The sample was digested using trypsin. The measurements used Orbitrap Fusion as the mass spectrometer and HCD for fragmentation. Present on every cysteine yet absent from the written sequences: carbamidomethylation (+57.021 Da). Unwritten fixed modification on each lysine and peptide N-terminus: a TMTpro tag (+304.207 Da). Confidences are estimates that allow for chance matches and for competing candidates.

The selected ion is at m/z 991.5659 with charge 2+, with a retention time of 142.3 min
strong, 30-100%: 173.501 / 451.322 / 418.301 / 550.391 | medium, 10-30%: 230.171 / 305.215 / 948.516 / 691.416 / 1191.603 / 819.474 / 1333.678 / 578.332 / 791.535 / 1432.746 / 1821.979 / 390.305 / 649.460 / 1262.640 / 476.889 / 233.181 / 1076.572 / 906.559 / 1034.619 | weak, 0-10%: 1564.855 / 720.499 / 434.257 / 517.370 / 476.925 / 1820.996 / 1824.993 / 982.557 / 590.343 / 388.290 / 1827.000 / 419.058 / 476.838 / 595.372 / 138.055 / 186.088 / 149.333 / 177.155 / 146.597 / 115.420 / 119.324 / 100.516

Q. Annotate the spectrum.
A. 451.322 -> y1; 550.391 -> y2; 649.460 -> y3; 720.499 -> y4; 791.535 -> y5; 906.559 -> y6; 1034.619 -> y7; 418.301 -> b1; 578.332 -> b2; 691.416 -> b3; 819.474 -> b4; 948.516 -> b5; 1076.572 -> b6; 1191.603 -> b7; 1262.640 -> b8; 1333.678 -> b9; 1432.746 -> b10; 390.305 -> a1; 982.557 -> prec-H2O++; 305.215 -> whole tag

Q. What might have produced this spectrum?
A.
  LCLQEQDAAVVK - near certain, 99%

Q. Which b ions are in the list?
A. b1, b2, b3, b4, b5, b6, b7, b8, b9 and b10.

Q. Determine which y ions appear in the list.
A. y1, y2, y3, y4, y5, y6 and y7.

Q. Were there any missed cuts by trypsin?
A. No site was missed.

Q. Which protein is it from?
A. Mitotic spindle assembly checkpoint protein MAD1 (Mad1l1, Q9WTX8), residues 232 to 243.